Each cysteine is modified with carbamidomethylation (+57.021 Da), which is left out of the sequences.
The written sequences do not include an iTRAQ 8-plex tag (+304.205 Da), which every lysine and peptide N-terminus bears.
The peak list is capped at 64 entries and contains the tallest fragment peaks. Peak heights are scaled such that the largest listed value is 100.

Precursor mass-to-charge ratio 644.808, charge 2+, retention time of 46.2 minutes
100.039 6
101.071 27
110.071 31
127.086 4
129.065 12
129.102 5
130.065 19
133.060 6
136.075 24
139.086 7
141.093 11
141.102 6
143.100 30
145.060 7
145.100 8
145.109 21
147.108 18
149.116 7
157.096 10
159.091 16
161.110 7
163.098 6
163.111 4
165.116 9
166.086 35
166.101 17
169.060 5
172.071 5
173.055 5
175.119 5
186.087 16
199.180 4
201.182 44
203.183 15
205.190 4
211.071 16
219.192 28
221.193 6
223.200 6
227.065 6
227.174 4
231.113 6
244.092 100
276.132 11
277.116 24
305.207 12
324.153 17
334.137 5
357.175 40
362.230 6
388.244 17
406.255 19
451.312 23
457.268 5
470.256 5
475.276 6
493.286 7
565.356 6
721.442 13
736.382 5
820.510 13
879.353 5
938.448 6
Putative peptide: TSWGSDGQF - 90%
Formula: C50[13C]7H81N14[15N]O19 | Calculated monoisotopic mass: 1287.6038 Da | Explained intensity: 20% | Bond coverage: 5 of 8 | From protein: Small ribosomal subunit protein uS2 (sta, P38979) | Protein positions: 262-270 | Organism: Drosophila melanogaster | Measured neutral mass: 1287.601 Da | Residues the ladder does not order: W3-G4, S5-D6, G7-Q8
Assignments:
y1	166.086
b1	406.255
b2	493.286
b4	736.382
b6	938.448
y2-H2O	276.132
y2-NH3	277.116
y3-NH3	334.137
b2-H2O	475.276
imm Q	101.071
imm W	159.091
cleaved tag	305.207

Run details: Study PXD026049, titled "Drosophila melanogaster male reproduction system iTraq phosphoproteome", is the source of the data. Material from Drosophila melanogaster was analysed. The study asks how Wolbachia (wMel) infection changes the phosphoproteome of the male reproductive system of Drosophila melanogaster, in relation to spermatogenesis. Male reproductive systems from Wolbachia-infected flies and uninfected (Wolbachia-free) flies were compared in three biological replicates each using iTRAQ labelling and phosphopeptide enrichment. The proteins underwent trypsin digestion. Acquisition details: instrument Q Exactive HF, fragmentation HCD.